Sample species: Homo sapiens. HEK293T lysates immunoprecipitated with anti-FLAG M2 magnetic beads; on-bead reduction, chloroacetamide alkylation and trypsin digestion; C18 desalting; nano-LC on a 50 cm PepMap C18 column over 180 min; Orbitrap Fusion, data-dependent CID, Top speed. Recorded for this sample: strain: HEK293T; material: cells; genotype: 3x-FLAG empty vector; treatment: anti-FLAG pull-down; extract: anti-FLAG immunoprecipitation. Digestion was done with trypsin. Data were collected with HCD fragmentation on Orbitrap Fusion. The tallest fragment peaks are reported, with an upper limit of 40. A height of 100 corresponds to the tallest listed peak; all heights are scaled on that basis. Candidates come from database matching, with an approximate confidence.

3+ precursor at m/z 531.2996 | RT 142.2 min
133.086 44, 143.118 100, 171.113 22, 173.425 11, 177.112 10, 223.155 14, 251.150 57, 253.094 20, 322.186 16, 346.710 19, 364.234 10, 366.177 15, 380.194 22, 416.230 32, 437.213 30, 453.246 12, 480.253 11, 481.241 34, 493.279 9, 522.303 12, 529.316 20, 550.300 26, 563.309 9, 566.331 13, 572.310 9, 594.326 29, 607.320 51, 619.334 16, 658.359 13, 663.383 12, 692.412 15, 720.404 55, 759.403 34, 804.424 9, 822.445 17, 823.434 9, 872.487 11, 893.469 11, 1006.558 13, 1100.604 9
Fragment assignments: y3 +HLF 416.23, y4 +I 529.32, y5 +E 658.36, y6 +T 759.40, y7 +L 872.49, y9 +DI 1100.60, y10++ +H 619.33, b2 +GL 171.11, b6 607.32, b7 +I 720.40, a2 143.12, a7 692.41, int(LH-CO) 223.16, int(LH) 251.15, int(HD) 253.09, int(ALH) 322.19, int(IHL) 364.23, int(LHD) 366.18, int(EIH) 380.19, int(ALHD) 437.21, int(TEIH) 481.24, int(EIHL) 493.28
Best match: GLALHDILTEIHLF 0.99
Modifications: none; Calculated monoisotopic mass: 1590.8770 Da; Explained intensity: 69%; Species: Homo sapiens; Residues whose order the peaks leave open: G1-L2, A3-L4, H12-F14